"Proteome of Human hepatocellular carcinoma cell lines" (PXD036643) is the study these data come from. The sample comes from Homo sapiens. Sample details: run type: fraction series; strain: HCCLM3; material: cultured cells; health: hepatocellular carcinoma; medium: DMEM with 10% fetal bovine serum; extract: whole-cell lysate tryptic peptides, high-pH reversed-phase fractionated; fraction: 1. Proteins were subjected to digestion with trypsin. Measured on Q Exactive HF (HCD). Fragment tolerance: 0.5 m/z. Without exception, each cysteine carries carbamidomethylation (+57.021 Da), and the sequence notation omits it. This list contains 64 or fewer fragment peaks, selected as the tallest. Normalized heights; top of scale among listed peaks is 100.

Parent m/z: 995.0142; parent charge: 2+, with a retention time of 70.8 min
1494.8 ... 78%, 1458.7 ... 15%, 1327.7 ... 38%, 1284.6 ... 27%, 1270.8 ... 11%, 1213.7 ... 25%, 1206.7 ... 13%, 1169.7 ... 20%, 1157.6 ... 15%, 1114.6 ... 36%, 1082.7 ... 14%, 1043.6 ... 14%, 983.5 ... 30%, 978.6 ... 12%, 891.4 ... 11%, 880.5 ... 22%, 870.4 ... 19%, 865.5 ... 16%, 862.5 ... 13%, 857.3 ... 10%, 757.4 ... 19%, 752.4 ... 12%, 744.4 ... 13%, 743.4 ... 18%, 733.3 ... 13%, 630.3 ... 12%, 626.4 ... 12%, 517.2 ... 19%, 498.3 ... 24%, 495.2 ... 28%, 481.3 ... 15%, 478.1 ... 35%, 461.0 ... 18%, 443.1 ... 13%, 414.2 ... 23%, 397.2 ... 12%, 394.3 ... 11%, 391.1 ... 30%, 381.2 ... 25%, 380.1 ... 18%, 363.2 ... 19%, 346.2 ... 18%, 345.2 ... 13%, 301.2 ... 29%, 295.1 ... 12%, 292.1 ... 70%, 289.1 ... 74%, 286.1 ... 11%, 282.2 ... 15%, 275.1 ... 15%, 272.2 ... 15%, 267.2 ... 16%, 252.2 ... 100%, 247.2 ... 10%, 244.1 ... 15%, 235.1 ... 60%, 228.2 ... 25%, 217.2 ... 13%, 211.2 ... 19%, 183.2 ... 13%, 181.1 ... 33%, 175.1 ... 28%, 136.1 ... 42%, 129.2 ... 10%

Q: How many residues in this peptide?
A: The peptide has 17 residues.

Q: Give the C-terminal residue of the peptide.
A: Arginine, R.

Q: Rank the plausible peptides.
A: NHQDPLAVAYHLIIDNR
Est. probability: 99%

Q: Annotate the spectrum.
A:
* 175.1 = y1
* 289.1 = y2
* 517.2 = y4
* 630.3 = y5
* 743.4 = y6
* 880.5 = y7
* 1043.6 = y8
* 1114.6 = y9
* 1213.7 = y10
* 1284.6 = y11
* 1494.8 = y13
* 252.2 = b2
* 380.1 = b3
* 495.2 = b4
* 272.2 = y2-NH3
* 862.5 = y7-H2O
* 235.1 = b2-NH3
* 363.2 = b3-NH3
* 478.1 = b4-NH3
* 857.3 = b8-H2O
* 136.1 = immonium Y